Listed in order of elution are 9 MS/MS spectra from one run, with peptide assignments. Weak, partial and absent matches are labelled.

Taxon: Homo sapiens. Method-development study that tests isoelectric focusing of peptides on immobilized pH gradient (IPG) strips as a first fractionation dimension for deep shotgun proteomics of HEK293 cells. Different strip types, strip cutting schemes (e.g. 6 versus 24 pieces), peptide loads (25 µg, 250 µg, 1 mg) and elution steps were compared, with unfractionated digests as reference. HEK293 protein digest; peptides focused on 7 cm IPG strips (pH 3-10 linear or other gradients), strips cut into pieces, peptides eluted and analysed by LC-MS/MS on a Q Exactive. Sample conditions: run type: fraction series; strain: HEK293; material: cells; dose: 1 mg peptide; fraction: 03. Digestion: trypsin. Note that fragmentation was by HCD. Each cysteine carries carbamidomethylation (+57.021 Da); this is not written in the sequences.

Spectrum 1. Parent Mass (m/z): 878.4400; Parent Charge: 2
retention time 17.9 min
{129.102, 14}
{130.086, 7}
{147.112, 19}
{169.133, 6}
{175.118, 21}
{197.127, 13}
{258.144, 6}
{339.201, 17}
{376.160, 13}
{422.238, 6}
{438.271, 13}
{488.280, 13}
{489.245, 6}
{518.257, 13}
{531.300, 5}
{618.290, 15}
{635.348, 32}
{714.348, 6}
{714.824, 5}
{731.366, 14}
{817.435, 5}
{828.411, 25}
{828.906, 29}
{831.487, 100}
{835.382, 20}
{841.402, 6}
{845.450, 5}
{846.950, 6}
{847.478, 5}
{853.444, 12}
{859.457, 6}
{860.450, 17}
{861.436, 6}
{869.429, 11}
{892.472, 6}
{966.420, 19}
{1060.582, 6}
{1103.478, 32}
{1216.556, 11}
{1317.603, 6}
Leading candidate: VPLQTLHMTSENQEK picked at isotope +1 [90%]
What each peak is:
147.112: y1
518.257: y4
835.382: y7
966.420: y8
1103.478: y9
1216.556: y10
1317.603: y11
828.411: y14++
197.127: b2
438.271: b4
129.102: y1-H2O
130.086: y1-NH3
258.144: y2-H2O
714.824: y12-NH3++
731.366: b13-H2O++
169.133: a2
869.429: p-NH3++
339.201: internal PLQ
828.906: y14++ isotope

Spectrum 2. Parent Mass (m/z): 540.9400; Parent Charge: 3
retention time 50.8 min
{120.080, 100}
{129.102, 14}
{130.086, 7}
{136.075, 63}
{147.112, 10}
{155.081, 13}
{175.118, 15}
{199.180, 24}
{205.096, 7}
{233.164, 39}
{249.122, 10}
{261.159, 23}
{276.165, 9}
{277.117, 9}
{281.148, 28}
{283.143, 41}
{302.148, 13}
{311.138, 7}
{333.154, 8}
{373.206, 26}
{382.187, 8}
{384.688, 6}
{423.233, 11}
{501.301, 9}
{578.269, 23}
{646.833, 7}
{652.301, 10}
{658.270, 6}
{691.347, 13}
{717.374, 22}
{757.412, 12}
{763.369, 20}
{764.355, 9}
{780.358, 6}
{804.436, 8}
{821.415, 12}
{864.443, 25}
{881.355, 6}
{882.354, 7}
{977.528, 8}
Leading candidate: FYQGFLFSEKPEK picked at isotope +1 [90%]
What each peak is:
147.112: y1
373.206: y3
501.301: y4
717.374: y6
864.443: y7
977.528: y8
311.138: b2
129.102: y1-H2O
130.086: y1-NH3
646.833: y11-NH3++
283.143: a2
205.096: internal GF
233.164: internal FL-CO
261.159: internal FL
333.154: internal QGF
120.080: F immonium
136.075: Y immonium

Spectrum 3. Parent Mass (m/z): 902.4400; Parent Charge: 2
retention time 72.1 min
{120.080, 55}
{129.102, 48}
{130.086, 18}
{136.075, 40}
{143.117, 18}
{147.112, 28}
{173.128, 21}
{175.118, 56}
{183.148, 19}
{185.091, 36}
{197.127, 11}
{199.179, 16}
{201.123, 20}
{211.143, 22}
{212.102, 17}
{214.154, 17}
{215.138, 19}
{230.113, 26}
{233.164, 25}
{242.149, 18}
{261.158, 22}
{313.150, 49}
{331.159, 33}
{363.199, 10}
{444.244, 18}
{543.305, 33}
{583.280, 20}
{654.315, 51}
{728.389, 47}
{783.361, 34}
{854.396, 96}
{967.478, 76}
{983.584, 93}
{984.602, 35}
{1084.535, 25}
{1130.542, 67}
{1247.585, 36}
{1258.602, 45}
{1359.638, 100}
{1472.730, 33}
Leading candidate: TTQITQYLAEAGYTSR picked at isotope +1 [90%]
What each peak is:
175.118: y1
363.199: y3
583.280: y5
654.315: y6
783.361: y7
854.396: y8
967.478: y9
1130.542: y10
1258.602: y11
1359.638: y12
1472.730: y13
331.159: b3
444.244: b4
185.091: b2-H2O
313.150: b3-H2O
197.127: internal IT-H2O
212.102: internal TQ-H2O
214.154: internal QI-CO
215.138: internal IT
230.113: internal TQ
242.149: internal QI
136.075: Y immonium

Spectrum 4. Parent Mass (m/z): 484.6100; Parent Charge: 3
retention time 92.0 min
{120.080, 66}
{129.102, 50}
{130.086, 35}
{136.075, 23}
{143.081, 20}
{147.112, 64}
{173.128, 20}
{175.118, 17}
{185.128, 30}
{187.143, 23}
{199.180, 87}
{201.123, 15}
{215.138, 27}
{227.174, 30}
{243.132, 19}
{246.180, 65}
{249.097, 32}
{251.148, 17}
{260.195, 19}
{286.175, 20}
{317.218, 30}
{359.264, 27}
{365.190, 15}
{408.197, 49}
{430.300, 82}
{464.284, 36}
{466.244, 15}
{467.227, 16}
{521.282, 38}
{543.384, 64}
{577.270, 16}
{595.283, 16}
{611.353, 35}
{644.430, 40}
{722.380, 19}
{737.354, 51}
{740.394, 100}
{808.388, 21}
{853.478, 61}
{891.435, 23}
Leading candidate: (carb)-VQHITDATLAIVK [99%]
What each peak is:
147.112: y1
246.180: y2
359.264: y3
430.300: y4
543.384: y5
644.430: y6
143.081: b1
408.197: b3
521.282: b4
737.354: b6
808.388: b7
129.102: y1-H2O
130.086: y1-NH3
891.435: b8-H2O
185.128: internal LA
187.143: internal IT-CO
215.138: internal IT
251.148: internal HI
286.175: internal ATL

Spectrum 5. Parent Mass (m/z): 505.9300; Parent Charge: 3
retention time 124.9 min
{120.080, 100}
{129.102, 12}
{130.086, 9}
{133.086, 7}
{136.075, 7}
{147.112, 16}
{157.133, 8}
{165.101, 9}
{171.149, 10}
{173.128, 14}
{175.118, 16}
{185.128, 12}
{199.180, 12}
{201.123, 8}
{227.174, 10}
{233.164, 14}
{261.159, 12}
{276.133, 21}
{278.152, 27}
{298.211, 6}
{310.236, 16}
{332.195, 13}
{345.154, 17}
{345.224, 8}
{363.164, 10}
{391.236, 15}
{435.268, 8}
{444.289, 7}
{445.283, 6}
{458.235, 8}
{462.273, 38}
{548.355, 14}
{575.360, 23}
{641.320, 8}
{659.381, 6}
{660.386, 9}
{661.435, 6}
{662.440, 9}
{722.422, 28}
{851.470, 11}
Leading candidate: FQSISTEFLALMK picked at isotope +1 [90%]
What each peak is:
147.112: y1
278.152: y2
391.236: y3
462.273: y4
575.360: y5
722.422: y6
851.470: y7
276.133: b2
363.164: b3
129.102: y1-H2O
130.086: y1-NH3
345.154: b3-H2O
458.235: b4-H2O
157.133: internal LA-CO
173.128: internal SI-CO
185.128: internal LA
201.123: internal SI
233.164: internal FL-CO
261.159: internal FL
298.211: internal LAL
332.195: internal FLA
120.080: F immonium

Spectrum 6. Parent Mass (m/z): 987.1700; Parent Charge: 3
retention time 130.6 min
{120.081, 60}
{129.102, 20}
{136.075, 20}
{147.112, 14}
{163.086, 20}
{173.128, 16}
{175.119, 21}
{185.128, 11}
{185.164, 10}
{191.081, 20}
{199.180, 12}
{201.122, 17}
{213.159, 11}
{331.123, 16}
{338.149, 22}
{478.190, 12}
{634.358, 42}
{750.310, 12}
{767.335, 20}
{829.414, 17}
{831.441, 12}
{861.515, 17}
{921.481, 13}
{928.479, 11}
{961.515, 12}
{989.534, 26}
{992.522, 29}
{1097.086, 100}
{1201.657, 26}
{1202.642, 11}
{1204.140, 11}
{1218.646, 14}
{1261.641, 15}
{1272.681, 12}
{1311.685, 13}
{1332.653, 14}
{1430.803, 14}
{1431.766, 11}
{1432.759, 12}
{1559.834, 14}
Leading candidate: (carb)-FFTDNVPALVQGFHAAPQDVKPNYLK [90%]
What each peak is:
147.112: y1
634.358: y5
861.515: y7
1201.657: y10
1272.681: y11
1097.086: y20++
1311.685: y24++
191.081: b1
338.149: b2
767.335: b6
1332.653: b12
129.102: y1-H2O
750.310: b6-NH3
163.086: a1
185.128: internal AL
185.164: internal LV-CO
213.159: internal LV
331.123: internal TDN
478.190: internal FTDN
120.081: F immonium
136.075: Y immonium

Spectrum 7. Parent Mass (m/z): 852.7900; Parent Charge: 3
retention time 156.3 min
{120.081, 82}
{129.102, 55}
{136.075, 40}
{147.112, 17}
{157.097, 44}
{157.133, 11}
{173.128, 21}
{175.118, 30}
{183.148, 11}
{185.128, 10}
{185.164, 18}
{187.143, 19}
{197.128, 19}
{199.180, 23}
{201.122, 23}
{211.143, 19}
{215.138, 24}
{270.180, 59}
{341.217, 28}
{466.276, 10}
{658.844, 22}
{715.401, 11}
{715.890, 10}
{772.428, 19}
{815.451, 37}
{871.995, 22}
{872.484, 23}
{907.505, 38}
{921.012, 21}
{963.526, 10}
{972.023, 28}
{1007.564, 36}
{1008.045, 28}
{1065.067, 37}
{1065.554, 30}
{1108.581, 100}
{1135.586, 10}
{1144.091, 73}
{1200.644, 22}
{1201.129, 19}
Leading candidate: (carb)-LLASDAEALSLLAHNPFAGRPPPR [99%]
What each peak is:
175.118: y1
466.276: y4
1108.581: y10
658.844: y12++
715.401: y13++
815.451: y15++
871.995: y16++
907.505: y17++
972.023: y18++
1007.564: y19++
1065.067: y20++
1144.091: y22++
1200.644: y23++
157.097: b1
270.180: b2
341.217: b3
963.526: y18-NH3++
1135.586: y22-NH3++
715.890: b14-H2O++
129.102: a1
157.133: internal LA-CO
173.128: internal LS-CO
185.128: internal LA
201.122: internal LS
120.081: F immonium

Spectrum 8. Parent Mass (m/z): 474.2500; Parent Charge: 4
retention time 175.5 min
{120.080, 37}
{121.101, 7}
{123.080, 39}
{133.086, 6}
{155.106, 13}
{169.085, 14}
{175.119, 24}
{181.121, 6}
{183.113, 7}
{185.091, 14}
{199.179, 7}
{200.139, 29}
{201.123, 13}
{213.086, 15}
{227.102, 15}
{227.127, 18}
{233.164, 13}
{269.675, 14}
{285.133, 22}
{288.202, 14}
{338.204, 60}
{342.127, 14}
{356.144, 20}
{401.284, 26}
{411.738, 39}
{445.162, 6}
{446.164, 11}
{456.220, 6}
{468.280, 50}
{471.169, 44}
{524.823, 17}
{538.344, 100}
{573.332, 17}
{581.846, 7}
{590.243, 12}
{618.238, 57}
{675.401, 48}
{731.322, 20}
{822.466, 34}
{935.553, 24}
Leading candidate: DPEEFLN(deam)ILFHHILR [75%]; DPEEFLNILFHHILR picked at isotope +1 [20%]
What each peak is (best match):
175.119: y1
288.202: y2
401.284: y3
538.344: y4
269.675: y4++
675.401: y5
338.204: y5++
822.466: y6
411.738: y6++
935.553: y7
468.280: y7++
524.823: y8++
213.086: b2
342.127: b3
471.169: b4
618.238: b5
731.322: b6
185.091: a2
590.243: a5
227.102: internal PE
285.133: internal FH
356.144: internal PEE
120.080: F immonium

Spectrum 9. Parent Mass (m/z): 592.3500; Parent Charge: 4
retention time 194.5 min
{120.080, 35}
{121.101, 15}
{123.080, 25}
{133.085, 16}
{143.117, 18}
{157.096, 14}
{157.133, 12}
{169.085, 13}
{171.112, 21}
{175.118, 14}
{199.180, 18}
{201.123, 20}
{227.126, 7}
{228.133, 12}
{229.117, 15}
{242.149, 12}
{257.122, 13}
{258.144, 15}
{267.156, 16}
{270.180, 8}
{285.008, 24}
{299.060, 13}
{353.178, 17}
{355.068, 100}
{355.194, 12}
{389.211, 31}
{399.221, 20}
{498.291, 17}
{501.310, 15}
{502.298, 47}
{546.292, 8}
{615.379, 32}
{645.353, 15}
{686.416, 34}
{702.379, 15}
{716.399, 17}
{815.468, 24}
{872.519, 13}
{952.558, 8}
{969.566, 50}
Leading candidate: VAVEVFGLVQQLLPSVAILNQK picked at isotope +1 [90%]
What each peak is:
389.211: y3
502.298: y4
615.379: y5
686.416: y6
872.519: y8
969.566: y9
171.112: b2
270.180: b3
399.221: b4
498.291: b5
645.353: b6
702.379: b7
815.468: b8
258.144: y2-NH3
952.558: y9-NH3
143.117: a2
201.123: internal VE-CO
228.133: internal VQ
229.117: internal VE
242.149: internal QL
257.122: internal QQ
355.194: internal PSVA
120.080: F immonium